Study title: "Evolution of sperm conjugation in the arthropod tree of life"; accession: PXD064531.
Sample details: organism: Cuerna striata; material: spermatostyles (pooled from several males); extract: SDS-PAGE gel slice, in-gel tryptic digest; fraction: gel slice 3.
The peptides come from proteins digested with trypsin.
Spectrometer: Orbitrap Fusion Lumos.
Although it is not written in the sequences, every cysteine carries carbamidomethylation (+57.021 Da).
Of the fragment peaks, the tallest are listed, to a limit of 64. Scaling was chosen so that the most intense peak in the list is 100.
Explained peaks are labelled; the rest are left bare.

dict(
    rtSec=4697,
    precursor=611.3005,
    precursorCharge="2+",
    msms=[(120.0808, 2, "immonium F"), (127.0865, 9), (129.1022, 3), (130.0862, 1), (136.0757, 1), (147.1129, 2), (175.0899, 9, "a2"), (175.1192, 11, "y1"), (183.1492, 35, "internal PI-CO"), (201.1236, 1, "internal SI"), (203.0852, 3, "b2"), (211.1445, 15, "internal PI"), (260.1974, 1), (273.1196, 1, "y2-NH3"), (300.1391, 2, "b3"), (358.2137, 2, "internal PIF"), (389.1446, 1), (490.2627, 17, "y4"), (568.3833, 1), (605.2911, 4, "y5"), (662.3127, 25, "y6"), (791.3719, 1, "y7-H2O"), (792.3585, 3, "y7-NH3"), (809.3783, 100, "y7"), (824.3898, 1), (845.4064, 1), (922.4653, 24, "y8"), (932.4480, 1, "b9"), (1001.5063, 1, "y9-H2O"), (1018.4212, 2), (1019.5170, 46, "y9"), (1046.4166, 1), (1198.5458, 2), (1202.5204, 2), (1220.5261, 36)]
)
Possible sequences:
  AMPIFGDSIDR - confident, 99%
Mods: none
Calculated monoisotopic mass: 1220.5860 Da
Error: +0.4 ppm
Share of listed intensity explained: 82%
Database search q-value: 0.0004